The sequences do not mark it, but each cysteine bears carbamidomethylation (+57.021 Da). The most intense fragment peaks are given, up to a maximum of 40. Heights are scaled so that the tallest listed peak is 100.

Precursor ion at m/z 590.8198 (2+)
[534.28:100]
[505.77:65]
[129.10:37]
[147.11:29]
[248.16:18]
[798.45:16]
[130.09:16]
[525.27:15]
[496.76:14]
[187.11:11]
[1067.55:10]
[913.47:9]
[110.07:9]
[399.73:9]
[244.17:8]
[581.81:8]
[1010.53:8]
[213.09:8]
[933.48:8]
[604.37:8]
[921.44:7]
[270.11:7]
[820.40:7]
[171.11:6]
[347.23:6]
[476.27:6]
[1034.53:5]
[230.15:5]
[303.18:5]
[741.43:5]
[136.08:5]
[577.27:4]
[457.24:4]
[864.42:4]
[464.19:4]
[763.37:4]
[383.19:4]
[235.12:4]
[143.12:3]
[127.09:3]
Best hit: IGPDGHKEVTK
Probability: 99%
Modified residues: none
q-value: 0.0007
Protein match: Fibrinogen alpha chain (FGA, P02671)
Location: 470-480
Taxon: Homo sapiens
Fragment annotation:
[534.28:100] y10 2+
[505.77:65] y9 2+
[129.10:37] y1-H2O
[147.11:29] y1
[248.16:18] y2
[798.45:16] y7
[130.09:16] y1-NH3
[525.27:15] y10-H2O 2+
[496.76:14] y9-H2O 2+
[187.11:11] ?
[1067.55:10] y10
[913.47:9] y8
[110.07:9] imm H
[399.73:9] y7 2+
[244.17:8] ?
[581.81:8] prec-H2O 2+
[1010.53:8] y9
[213.09:8] int(PD)
[933.48:8] b9
[604.37:8] y5
[921.44:7] ?
[270.11:7] int(GPD)
[820.40:7] ?
[171.11:6] b2
[347.23:6] y3
[476.27:6] y4
[1034.53:5] b10
[230.15:5] y2-H2O
[303.18:5] ?
[741.43:5] y6
[136.08:5] ?
[577.27:4] b6
[457.24:4] y8 2+
[864.42:4] ?
[464.19:4] ?
[763.37:4] ?
[383.19:4] b4
[235.12:4] ?
[143.12:3] a2
[127.09:3] ?

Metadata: Species in the dataset: Homo sapiens and Mycobacterium tuberculosis H37Rv. Recorded for this sample: material: exhaled breath condensate; extract: total protein, trypsin digest. Proteins were digested with trypsin. The measurements were made on Q Exactive HF-X.